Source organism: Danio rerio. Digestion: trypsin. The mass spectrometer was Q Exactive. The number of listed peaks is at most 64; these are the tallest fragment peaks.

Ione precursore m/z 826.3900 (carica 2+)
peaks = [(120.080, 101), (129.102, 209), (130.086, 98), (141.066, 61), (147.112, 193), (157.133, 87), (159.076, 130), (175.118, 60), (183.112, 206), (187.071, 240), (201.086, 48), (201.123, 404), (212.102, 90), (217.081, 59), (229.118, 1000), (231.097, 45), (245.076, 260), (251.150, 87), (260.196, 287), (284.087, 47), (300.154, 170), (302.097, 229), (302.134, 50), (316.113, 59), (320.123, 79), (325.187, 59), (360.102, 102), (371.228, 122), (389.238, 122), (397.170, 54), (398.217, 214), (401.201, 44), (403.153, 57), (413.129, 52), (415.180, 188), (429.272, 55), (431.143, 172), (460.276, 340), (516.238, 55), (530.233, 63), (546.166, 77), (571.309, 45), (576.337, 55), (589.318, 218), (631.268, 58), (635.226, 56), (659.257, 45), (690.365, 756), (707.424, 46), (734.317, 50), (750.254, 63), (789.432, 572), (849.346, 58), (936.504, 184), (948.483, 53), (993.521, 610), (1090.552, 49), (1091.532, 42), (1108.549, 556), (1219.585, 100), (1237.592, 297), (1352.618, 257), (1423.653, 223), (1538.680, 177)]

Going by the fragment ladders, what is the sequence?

The precursor has m/z 826.3900 and charge 2+, which gives a neutral mass of 1650.765 Da.

y series, read from the C-terminus, beginning at water plus a proton (19.018):
y1 147.112: +128.094 = K
y2 260.196: +113.084 = L/I
y3 389.238: +129.042 = E
y4 460.276: +71.038 = A
y5 589.318: +129.042 = E
y6 690.365: +101.047 = T
y7 789.432: +99.067 = V
y8 936.504: +147.072 = F
y9 993.521: +57.017 = G
y10 1108.549: +115.028 = D
y11 1237.592: +129.043 = E
y12 1352.618: +115.026 = D
y13 1423.653: +71.035 = A
y14 1538.680: +115.027 = D
Mass difference, last y ion to MH+: 113.09 = L/I

The b-ion series, read from the N-terminus, with a start of 1.007 (one proton):
b2 229.118: +228.111 = possibly D + L/I, or E + V, or M + P
b3 300.154: +71.036 = A
b4 415.180: +115.026 = D

The matched peptide is IDADEDGFVTEAELK, calculated mass 1650.762 Da. These steps cannot tell L from I.

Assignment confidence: confident
Peak identities: 147.112 is y1, 260.196 is y2, 389.238 is y3, 460.276 is y4, 589.318 is y5, 690.365 is y6, 789.432 is y7, 936.504 is y8, 993.521 is y9, 1108.549 is y10, 1237.592 is y11, 1352.618 is y12, 1423.653 is y13, 1538.680 is y14, 229.118 is b2, 300.154 is b3, 415.180 is b4, 129.102 is y1-H2O, 130.086 is y1-NH3, 371.228 is y3-H2O, 571.309 is y5-H2O, 1219.585 is y11-H2O, 397.170 is b4-H2O, 201.123 is a2, 159.076 is DA-CO internal, 187.071 is DA internal, 201.086 is EA internal, 217.081 is DE-CO internal, 231.097 is TE internal, 245.076 is DE internal, 302.097 is DAD internal, 302.134 is TEA internal, 316.113 is ADE internal, 320.123 is DGF internal, 360.102 is DED internal, 401.201 is VTEA internal, 431.143 is DADE internal, 120.080 is Imm-F